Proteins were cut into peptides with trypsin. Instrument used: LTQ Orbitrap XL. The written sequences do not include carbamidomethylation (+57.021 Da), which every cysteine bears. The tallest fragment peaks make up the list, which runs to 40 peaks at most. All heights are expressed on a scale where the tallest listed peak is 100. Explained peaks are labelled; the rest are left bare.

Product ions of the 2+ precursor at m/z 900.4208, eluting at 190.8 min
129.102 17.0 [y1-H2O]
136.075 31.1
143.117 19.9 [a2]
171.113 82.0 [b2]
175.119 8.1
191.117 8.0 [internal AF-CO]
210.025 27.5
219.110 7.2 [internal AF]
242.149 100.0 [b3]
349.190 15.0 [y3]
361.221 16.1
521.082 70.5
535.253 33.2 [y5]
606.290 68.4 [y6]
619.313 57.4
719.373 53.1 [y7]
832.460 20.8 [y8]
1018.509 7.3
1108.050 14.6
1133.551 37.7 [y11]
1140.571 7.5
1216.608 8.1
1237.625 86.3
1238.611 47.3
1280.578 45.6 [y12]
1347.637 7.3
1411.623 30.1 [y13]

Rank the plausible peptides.
1) AVAFMM(ox)DDALLAGEMAK: 98%

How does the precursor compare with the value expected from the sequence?
The theoretical value, m/z 900.4225, yields a relative error of -1.8 ppm.

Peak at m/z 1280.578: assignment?
The m/z 1280.578 peak is y12, meaning the last 12 residues (MDDALLAGEMAK), charge 1+.

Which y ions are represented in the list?
y3, y5, y6, y7, y8, y11, y12 and y13.

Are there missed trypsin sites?
There are none.